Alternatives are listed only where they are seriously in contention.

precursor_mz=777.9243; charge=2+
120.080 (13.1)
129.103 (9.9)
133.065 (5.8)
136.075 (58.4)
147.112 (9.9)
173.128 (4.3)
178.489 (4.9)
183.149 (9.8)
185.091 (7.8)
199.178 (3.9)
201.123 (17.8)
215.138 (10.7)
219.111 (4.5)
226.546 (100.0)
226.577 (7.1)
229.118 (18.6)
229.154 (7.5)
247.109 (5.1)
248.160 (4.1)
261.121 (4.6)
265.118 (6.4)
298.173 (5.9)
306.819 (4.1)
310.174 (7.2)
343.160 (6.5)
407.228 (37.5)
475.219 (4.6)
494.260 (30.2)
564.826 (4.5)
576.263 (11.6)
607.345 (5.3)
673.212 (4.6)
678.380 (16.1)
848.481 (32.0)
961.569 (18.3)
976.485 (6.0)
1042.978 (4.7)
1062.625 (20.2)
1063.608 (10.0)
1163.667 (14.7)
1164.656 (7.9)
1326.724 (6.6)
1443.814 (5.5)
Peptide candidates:
1. IDYTTLAVALSPYK	99%
PTMs: none | Molecular formula: C73H115N15O22 | Calculated monoisotopic mass: 1553.8341 Da | Intensity explained: 62% | Backbone bonds with an ion: 11 of 13 | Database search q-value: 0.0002 | Source protein: ABC transporter permease (CBS1_04830, A0ABX5QRX3) | Taxon: Fervidobacterium changbaicum | Order taken from the database: I1-D2, A7-V8
Peak assignments: {"imm(Y)": 136.075, "y3": 407.228, "y8": 848.481, "y4": 494.260, "y10": 1062.625, "b2": 229.118, "y9": 961.569, "a2": 201.123, "y6": 678.380, "y11": 1163.667, "b5-H2O": 576.263, "int(TL)": 215.138, "y1": 147.112, "y1-H2O": 129.103, "int(SP)": 185.091, "y2": 310.174, "y12": 1326.724, "int(YT)": 265.118, "int(LSP)": 298.173, "y5": 607.345, "int(YT-H2O)": 247.109, "b4-H2O": 475.219, "int(PY)": 261.121}

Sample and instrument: Material from Fervidobacterium changbaicum was analysed. Conditions of this sample: strain: CBS-1; genome: CP026721. Protein digestion was performed with trypsin. These spectra were measured on Orbitrap Exploris 480.